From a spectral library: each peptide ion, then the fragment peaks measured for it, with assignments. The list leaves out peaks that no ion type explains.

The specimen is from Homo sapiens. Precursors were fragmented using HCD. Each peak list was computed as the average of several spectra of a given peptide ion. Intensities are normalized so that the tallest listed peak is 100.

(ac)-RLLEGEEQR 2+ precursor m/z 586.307
101.071:3.0 (imm(Q))
102.055:3.3 (imm(E))
112.087:5.2 (imm(R-NH3))
157.109:3.0 (y1-H2O)
158.093:8.4 (y1-NH3)
175.119:37.3 (y1)
199.119:7.8 (b1)
243.135:3.1 (LE internal)
258.109:2.9 (EQ internal)
286.152:9.9 (y2-NH3)
295.177:2.8 (b2-NH3)
303.178:100.0 (y2)
425.289:7.7 (b3)
432.221:21.7 (y3)
554.332:28.2 (b4)
561.264:2.7 (y4)
577.304:31.7 (parent-H2O++)
577.799:49.1 (parent-NH3++)
611.353:5.4 (b5)
618.286:43.5 (y5)
712.409:4.9 (a6)
729.318:4.1 (y6-H2O)
740.396:31.8 (b6)
747.329:32.9 (y6)
841.444:21.7 (a7)
851.427:3.8 (b7-H2O)
852.417:3.9 (b7-NH3)
860.414:31.6 (y7)
869.439:76.8 (b7)
969.504:4.8 (a8)
973.498:29.0 (y8)
997.499:19.0 (b8)
Conf.: almost certain, 99%